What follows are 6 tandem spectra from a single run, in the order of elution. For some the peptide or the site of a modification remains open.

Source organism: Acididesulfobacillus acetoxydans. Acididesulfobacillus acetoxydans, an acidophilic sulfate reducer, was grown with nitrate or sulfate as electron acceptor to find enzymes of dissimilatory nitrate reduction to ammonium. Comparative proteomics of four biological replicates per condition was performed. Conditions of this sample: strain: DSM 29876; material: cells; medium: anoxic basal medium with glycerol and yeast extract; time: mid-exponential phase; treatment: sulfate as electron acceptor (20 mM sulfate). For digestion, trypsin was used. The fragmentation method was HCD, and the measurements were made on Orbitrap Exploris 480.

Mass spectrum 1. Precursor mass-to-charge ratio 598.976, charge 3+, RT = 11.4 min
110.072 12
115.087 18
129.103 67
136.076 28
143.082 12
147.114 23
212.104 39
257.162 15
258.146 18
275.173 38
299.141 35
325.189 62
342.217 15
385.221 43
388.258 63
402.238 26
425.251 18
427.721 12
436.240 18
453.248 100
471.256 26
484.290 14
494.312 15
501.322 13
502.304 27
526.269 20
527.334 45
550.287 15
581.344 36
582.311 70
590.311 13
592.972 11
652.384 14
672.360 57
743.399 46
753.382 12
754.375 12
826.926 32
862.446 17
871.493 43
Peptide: AAGYRPHTSW(ox)SAPHIK
Certainty: 40%
Fragment matches:
110.072 12 immonium H
115.087 18 a2
129.103 67 y1-H2O
136.076 28 immonium Y
143.082 12 b2
147.114 23 y1
212.104 39 n/a
257.162 15 n/a
258.146 18 n/a
275.173 38 n/a
299.141 35 n/a
325.189 62 n/a
342.217 15 n/a
385.221 43 n/a
388.258 63 n/a
402.238 26 n/a
425.251 18 n/a
427.721 12 b8²⁺
436.240 18 n/a
453.248 100 n/a
471.256 26 y8²⁺
484.290 14 n/a
494.312 15 y4
501.322 13 n/a
502.304 27 n/a
526.269 20 n/a
527.334 45 n/a
550.287 15 n/a
581.344 36 n/a
582.311 70 n/a
590.311 13 y10²⁺
592.972 11 precursor-H2O³⁺
652.384 14 y6
672.360 57 n/a
743.399 46 n/a
753.382 12 b7
754.375 12 n/a
826.926 32 y14²⁺
862.446 17 y15²⁺
871.493 43 n/a

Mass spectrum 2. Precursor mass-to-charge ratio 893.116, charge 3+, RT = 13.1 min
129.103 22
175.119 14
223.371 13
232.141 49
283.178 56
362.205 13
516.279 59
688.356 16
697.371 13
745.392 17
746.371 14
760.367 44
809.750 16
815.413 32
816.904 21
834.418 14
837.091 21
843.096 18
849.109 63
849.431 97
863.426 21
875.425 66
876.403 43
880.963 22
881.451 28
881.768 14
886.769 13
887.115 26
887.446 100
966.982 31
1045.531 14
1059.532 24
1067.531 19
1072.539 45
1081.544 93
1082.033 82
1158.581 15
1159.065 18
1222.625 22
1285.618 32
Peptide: AAGYRPHTSWSAPHIKGN(deam)GATPGKTN
Certainty: 85%
Fragment matches:
129.103 22 n/a
175.119 14 n/a
223.371 13 n/a
232.141 49 n/a
283.178 56 internal-PGK
362.205 13 y3
516.279 59 y5
688.356 16 y7
697.371 13 n/a
745.392 17 y8
746.371 14 n/a
760.367 44 b14²⁺
809.750 16 n/a
815.413 32 n/a
816.904 21 b15²⁺
834.418 14 n/a
837.091 21 n/a
843.096 18 n/a
849.109 63 n/a
849.431 97 n/a
863.426 21 n/a
875.425 66 n/a
876.403 43 n/a
880.963 22 b16²⁺
881.451 28 n/a
881.768 14 n/a
886.769 13 n/a
887.115 26 precursor-H2O³⁺
887.446 100 precursor-NH3³⁺
966.982 31 b18²⁺
1045.531 14 y11
1059.532 24 n/a
1067.531 19 n/a
1072.539 45 b21-H2O²⁺
1081.544 93 b21²⁺
1082.033 82 n/a
1158.581 15 b23²⁺
1159.065 18 n/a
1222.625 22 b24²⁺
1285.618 32 b12

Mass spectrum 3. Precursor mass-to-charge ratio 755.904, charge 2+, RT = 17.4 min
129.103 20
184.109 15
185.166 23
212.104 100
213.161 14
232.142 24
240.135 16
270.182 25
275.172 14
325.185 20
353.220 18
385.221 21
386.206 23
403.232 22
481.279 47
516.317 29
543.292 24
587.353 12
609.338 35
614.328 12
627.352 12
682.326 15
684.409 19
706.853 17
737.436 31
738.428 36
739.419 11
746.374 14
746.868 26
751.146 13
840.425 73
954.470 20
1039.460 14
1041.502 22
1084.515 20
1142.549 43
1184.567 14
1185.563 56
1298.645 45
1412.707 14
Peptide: VIGVTSNPEAPVN(deam)GR
Certainty: 95%
Fragment matches:
129.103 20 n/a
184.109 15 n/a
185.166 23 a2
212.104 100 n/a
213.161 14 b2
232.142 24 y2
240.135 16 n/a
270.182 25 b3
275.172 14 n/a
325.185 20 n/a
353.220 18 n/a
385.221 21 n/a
386.206 23 n/a
403.232 22 n/a
481.279 47 n/a
516.317 29 n/a
543.292 24 y5
587.353 12 n/a
609.338 35 n/a
614.328 12 y6
627.352 12 n/a
682.326 15 n/a
684.409 19 n/a
706.853 17 n/a
737.436 31 n/a
738.428 36 n/a
739.419 11 n/a
746.374 14 n/a
746.868 26 n/a
751.146 13 n/a
840.425 73 y8
954.470 20 y9
1039.460 14 n/a
1041.502 22 y10
1084.515 20 n/a
1142.549 43 y11
1184.567 14 n/a
1185.563 56 n/a
1298.645 45 y13
1412.707 14 n/a

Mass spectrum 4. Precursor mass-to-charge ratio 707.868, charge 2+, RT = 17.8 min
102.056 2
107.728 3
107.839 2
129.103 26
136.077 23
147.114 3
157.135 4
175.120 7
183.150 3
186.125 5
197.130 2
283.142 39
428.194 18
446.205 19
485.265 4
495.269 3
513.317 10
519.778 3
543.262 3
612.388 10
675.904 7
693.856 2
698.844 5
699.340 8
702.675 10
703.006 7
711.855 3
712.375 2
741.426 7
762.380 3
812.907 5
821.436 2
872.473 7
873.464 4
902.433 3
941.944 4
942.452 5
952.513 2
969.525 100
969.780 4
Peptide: YD(-h2o)GKPMEVGPLAR
Certainty: 60%
Fragment matches:
102.056 2 immonium E
107.728 3 n/a
107.839 2 n/a
129.103 26 n/a
136.077 23 immonium Y
147.114 3 n/a
157.135 4 n/a
175.120 7 y1
183.150 3 n/a
186.125 5 internal-GK
197.130 2 n/a
283.142 39 internal-D(-h2o)GK
428.194 18 b4-H2O
446.205 19 b4
485.265 4 y9²⁺
495.269 3 n/a
513.317 10 y5
519.778 3 n/a
543.262 3 b5
612.388 10 y6
675.904 7 n/a
693.856 2 n/a
698.844 5 n/a
699.340 8 n/a
702.675 10 n/a
703.006 7 n/a
711.855 3 n/a
712.375 2 n/a
741.426 7 y7
762.380 3 n/a
812.907 5 n/a
821.436 2 n/a
872.473 7 y8
873.464 4 n/a
902.433 3 n/a
941.944 4 n/a
942.452 5 n/a
952.513 2 n/a
969.525 100 y9
969.780 4 n/a

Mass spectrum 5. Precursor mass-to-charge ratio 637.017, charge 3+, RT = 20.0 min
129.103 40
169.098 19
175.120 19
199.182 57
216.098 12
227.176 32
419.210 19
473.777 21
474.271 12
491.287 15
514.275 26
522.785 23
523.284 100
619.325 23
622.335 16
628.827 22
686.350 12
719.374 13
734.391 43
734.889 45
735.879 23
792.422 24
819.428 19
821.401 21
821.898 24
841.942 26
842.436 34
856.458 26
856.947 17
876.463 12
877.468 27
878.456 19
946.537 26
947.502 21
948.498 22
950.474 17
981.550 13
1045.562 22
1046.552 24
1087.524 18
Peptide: LLTNPVALHGDEKGW(diox)VK
Certainty: 35%
Fragment matches:
129.103 40 y1-H2O
169.098 19 n/a
175.120 19 n/a
199.182 57 a2
216.098 12 n/a
227.176 32 b2
419.210 19 n/a
473.777 21 n/a
474.271 12 n/a
491.287 15 n/a
514.275 26 n/a
522.785 23 n/a
523.284 100 n/a
619.325 23 n/a
622.335 16 b12-NH3²⁺
628.827 22 n/a
686.350 12 n/a
719.374 13 n/a
734.391 43 y13²⁺
734.889 45 y13²⁺ 13C
735.879 23 n/a
792.422 24 n/a
819.428 19 n/a
821.401 21 n/a
821.898 24 n/a
841.942 26 y15²⁺
842.436 34 y15²⁺ 13C
856.458 26 n/a
856.947 17 n/a
876.463 12 n/a
877.468 27 n/a
878.456 19 n/a
946.537 26 n/a
947.502 21 n/a
948.498 22 n/a
950.474 17 y8
981.550 13 n/a
1045.562 22 n/a
1046.552 24 n/a
1087.524 18 y9

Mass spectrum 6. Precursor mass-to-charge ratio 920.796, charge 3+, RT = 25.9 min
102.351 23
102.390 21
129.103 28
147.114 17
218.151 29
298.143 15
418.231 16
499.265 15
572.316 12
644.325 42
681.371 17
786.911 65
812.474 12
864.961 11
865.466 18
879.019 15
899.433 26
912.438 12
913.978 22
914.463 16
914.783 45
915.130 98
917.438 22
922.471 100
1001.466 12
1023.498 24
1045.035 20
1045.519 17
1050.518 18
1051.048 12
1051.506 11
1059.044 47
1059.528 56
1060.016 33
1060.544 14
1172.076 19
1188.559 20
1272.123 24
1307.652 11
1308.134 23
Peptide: QRVDLVAREVYGADGVDW(ox)APEAEAK
Certainty: 40%
Fragment matches:
102.351 23 n/a
102.390 21 n/a
129.103 28 y1-H2O
147.114 17 y1
218.151 29 y2
298.143 15 internal-APE
418.231 16 y4
499.265 15 b4
572.316 12 n/a
644.325 42 y6
681.371 17 n/a
786.911 65 b14²⁺
812.474 12 n/a
864.961 11 b16²⁺
865.466 18 b16²⁺ 13C
879.019 15 n/a
899.433 26 y8-H2O
912.438 12 n/a
913.978 22 n/a
914.463 16 n/a
914.783 45 precursor-H2O³⁺
915.130 98 precursor-NH3³⁺
917.438 22 y8
922.471 100 b17²⁺
1001.466 12 n/a
1023.498 24 b18²⁺
1045.035 20 n/a
1045.519 17 n/a
1050.518 18 b19-NH3²⁺
1051.048 12 n/a
1051.506 11 n/a
1059.044 47 b19²⁺
1059.528 56 n/a
1060.016 33 n/a
1060.544 14 n/a
1172.076 19 b21²⁺
1188.559 20 y11
1272.123 24 b23²⁺
1307.652 11 b24²⁺
1308.134 23 y24-NH3²⁺